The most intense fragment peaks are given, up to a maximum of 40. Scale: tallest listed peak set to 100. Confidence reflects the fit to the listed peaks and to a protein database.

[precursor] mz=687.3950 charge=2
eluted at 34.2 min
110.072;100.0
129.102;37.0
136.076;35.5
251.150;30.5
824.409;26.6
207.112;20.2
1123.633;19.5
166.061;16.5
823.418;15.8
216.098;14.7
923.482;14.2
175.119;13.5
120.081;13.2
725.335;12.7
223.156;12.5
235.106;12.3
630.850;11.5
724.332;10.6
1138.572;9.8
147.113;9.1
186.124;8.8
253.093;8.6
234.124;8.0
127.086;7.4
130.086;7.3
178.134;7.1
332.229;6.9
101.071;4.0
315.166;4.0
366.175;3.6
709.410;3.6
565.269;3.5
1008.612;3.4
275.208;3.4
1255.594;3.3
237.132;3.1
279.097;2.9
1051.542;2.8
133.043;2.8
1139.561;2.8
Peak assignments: imm. H (110.072), y1-H2O (129.102), imm. Y (136.076), b2 (251.150), y10 (1123.633), a2 (223.156), y11²⁺ (630.850), y1 (147.113), GK internal (186.124), HD internal (253.093), y1-NH3 (130.086), y3 (332.229), b3 (366.175), y9 (1008.612), y2 (275.208)
Call: LHDTSIYVLGKK [0.99]
Elemental formula: C63H104N16O18 | Theoretical neutral mass: 1372.7715 Da | Mass error: +2.9 ppm | Matched intensity: 56% | Bond coverage: 6 of 11 | Protein match: C-type lectin domain-containing protein (DPMN_100969, A0A9D4R7X0) | Species: Dreissena polymorpha | Residues whose order the peaks leave open: T4-L9

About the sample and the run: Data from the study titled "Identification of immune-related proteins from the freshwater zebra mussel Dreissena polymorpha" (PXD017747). Species of origin: Dreissena polymorpha. The proteins were cleaved with trypsin. Mass spectrometer: Q Exactive HF.